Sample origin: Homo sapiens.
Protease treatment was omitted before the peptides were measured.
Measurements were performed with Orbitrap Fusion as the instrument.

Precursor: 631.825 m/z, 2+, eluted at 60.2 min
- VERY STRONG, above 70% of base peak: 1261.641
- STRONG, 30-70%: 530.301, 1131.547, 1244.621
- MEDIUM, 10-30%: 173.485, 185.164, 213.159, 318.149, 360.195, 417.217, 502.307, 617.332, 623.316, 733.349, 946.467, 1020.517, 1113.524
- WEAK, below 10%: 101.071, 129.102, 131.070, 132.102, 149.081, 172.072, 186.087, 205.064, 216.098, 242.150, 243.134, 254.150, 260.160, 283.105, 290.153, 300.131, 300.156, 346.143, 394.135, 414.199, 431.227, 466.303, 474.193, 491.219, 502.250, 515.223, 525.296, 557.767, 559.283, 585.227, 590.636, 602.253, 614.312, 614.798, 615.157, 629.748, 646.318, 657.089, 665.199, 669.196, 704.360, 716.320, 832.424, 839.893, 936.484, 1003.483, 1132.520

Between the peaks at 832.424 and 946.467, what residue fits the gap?
Subtraction gives 114.043, which matches the residue mass of asparagine (N) (114.043).

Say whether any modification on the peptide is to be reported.
Yes - oxidation on M3.

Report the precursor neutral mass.
It comes to 1261.635 Da, via (m/z − 1.00728) × 2.

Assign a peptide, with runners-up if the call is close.
VIM[Oxidation]GLSSQNGQL
Reliability: 99%

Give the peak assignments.
y1 = 132.10, y2 = 260.16, y4 = 431.23, y5 = 559.28, y6 = 646.32, y7 = 733.35, b2 = 213.16, b3 = 360.20, b4 = 417.22, b5 = 530.30, b6 = 617.33, b7 = 704.36, b8 = 832.42, b9 = 946.47, b10 = 1003.48, b11 = 1131.55, y2-H2O = 242.15, y2-NH3 = 243.13, y3-NH3 = 300.16, y4-NH3 = 414.20, y7-NH3 = 716.32, b5-CH4SO = 466.30, a2 = 185.16, a5 = 502.31, parent-NH3++ = 623.32, internal NG = 172.07, internal GQ = 186.09, internal M[Oxidation]G = 205.06, internal SQ = 216.10, internal QNG = 300.13, internal IM[Oxidation]G = 318.15, imm Q = 101.07